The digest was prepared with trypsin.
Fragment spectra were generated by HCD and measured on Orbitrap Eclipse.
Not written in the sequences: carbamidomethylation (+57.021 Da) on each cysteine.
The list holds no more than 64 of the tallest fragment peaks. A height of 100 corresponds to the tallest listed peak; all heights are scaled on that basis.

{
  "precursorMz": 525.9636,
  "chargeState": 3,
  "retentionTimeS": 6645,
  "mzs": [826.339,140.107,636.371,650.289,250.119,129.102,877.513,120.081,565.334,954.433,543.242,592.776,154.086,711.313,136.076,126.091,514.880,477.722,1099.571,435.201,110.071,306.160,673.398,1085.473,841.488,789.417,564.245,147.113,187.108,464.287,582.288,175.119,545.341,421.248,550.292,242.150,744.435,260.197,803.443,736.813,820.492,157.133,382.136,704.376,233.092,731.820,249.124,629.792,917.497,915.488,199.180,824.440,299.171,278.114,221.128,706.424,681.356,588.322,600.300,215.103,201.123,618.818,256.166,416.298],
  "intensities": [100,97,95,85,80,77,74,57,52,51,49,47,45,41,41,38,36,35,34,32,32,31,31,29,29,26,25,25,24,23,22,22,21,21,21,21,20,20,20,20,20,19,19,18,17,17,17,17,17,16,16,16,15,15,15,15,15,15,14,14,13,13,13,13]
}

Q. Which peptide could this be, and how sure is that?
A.
1. LGQEATVGK(prop)ATGFLK: 90%

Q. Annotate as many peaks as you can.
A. {"636.37": "y6", "129.10": "y1-H2O", "877.51": "y8", "120.08": "F immonium", "565.33": "y5", "147.11": "y1", "464.29": "y4", "582.29": "b6-H2O", "260.20": "y2", "820.49": "y7", "299.17": "b3", "681.36": "b7-H2O", "600.30": "b6"}

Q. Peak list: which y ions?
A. y1, y2, y4, y5, y6, y7 and y8.